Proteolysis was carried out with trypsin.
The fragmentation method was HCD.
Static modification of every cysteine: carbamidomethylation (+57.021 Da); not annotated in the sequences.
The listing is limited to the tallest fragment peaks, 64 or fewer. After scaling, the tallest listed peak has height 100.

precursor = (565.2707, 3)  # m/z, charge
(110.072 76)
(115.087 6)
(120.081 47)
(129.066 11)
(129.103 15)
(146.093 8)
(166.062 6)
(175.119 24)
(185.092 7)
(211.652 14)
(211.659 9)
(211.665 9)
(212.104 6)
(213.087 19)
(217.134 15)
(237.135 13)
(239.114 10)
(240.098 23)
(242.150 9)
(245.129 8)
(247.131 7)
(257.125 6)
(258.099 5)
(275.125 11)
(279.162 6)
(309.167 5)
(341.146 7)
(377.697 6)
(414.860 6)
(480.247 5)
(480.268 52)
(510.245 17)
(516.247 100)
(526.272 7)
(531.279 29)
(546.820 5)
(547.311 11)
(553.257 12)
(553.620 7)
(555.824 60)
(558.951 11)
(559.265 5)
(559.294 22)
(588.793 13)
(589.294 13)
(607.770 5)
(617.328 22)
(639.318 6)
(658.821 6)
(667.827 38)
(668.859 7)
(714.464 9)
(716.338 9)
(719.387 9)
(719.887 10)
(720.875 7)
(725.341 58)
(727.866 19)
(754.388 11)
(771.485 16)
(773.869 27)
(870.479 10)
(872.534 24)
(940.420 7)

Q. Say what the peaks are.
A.
* 175.119 = y1 +R
* 480.268 = y4 +PAH
* 617.328 = y5 +H
* 309.167 = y5(2+)
* 754.388 = y6 +H
* 377.697 = y6(2+)
* 531.279 = y9(2+) +GLH
* 588.793 = y10(2+) +N(+0.98)
* 639.318 = y11(2+) +T
* 667.827 = y12(2+) +G
* 725.341 = y13(2+) +D
* 773.869 = y14(2+) +P
* 516.247 = y14(3+)
* 245.129 = b2 +FP
* 940.420 = b9
* 607.770 = b11(2+) +HH
* 658.821 = y12-H2O(2+)
* 716.338 = y13-H2O(2+)
* 217.134 = a2
* 559.265 = prec-H2O(3+)
* 185.092 = int(PD-CO)
* 213.087 = int(PD)
* 247.131 = int(HH-CO)
* 275.125 = int(HH)
* 110.072 = imm(H)
* 120.081 = imm(F)
* 589.294 = y10(2+) isotope

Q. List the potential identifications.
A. FPDGTN(+0.98)GLHHHPAHR
How sure: 99%
Alternative assignments: none close